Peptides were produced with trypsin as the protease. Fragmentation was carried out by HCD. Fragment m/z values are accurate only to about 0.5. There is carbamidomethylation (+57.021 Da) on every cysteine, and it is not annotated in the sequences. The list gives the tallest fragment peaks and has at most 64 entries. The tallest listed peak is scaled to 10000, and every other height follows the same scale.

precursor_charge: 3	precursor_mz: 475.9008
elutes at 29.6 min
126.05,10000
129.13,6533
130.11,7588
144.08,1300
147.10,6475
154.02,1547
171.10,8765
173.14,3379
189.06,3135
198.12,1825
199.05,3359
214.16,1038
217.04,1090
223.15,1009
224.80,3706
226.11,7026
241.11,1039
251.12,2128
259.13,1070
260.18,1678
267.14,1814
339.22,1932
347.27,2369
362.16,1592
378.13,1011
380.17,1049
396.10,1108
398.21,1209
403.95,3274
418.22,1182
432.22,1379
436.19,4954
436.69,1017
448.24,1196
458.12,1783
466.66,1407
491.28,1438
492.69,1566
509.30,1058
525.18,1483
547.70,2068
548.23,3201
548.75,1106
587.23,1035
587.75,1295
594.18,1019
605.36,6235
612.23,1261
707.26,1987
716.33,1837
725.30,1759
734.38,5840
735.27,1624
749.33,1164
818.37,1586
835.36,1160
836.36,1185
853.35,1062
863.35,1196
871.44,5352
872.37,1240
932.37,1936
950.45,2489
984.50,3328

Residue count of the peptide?
Length: 12 residues.

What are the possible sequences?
{"ESPQLHEEESLK": 0.99}

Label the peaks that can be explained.
147.10	y1
260.18	y2
347.27	y3
605.36	y5
734.38	y6
871.44	y7
436.19	y7²⁺
984.50	y8
492.69	y8²⁺
403.95	y10³⁺
217.04	b2
950.45	b8
129.13	y1-H2O
199.05	b2-H2O
189.06	a2
735.27	y6 iso1
872.37	y7 iso1